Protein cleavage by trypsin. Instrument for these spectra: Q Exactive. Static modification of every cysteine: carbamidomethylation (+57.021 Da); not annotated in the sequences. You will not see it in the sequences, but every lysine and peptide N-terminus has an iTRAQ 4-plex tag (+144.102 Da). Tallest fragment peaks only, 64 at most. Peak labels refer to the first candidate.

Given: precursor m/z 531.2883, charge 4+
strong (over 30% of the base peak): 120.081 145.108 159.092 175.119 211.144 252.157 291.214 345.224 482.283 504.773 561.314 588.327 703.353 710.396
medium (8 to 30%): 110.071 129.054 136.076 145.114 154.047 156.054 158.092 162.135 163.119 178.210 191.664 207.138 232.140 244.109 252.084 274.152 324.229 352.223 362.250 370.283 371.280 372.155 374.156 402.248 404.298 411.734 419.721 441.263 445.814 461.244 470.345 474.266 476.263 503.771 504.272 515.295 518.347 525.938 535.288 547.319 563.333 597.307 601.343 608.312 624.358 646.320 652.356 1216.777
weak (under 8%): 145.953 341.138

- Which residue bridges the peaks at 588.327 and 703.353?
  Measured gap 115.026 versus residue mass 115.027: a match to aspartate (D).

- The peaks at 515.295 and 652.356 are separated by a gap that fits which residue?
  The distance between the peaks is 137.061, which fits the residue mass of histidine (H), 137.059.

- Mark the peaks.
  175.119 (y1), 232.140 (y2), 345.224 (y3), 588.327 (y5), 703.353 (y6), 274.152 (b1), 515.295 (b4), 652.356 (b5), 419.721 (b6(2+)), 476.263 (b7(2+)), 504.773 (b8(2+)), 561.314 (b9(2+)), 710.396 (b12(2+)), 158.092 (y1-NH3), 624.358 (a5), 244.109 (internal GW), 110.071 (immonium H), 159.092 (immonium W), 145.108 (tag ion)

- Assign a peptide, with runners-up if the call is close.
  #1 EALGHWLGLLNADGWIGR (confidence 99%)

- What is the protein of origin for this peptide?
  Mannosyl-oligosaccharide glucosidase (Mogs, Q80UM7), residues 466 to 483.

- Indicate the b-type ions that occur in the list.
  b1, b4, b5, b6, b7, b8, b9 and b12.